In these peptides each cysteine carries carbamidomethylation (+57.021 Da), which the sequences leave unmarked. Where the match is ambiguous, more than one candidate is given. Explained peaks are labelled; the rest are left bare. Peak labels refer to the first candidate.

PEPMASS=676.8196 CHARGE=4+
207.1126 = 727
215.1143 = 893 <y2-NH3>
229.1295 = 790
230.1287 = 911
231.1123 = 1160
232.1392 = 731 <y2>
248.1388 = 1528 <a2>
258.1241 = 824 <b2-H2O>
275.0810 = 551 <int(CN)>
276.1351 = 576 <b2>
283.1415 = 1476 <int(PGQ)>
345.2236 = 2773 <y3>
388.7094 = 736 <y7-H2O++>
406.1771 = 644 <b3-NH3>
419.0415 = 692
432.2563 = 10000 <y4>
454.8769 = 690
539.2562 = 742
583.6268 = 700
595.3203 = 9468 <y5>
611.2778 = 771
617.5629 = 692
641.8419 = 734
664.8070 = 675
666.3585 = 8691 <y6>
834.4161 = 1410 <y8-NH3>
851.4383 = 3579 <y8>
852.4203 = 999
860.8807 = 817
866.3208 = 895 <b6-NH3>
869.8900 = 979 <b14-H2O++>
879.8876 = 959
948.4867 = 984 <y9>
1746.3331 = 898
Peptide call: QFFCNWKDKDQTTGPGQAYSLGR - good, 90%
Modified residues: only the fixed ones; Molecular formula: C119H174N34O37S; Species: Salmo salar; Precursor neutral mass: 2703.249 Da

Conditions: Biological source: Salmo salar. Sample conditions: material: skin mucus; time: 7 weeks of feeding. Peptides were generated by digestion with trypsin. Mass spectrometer: Q Exactive. Fragmentation method: HCD.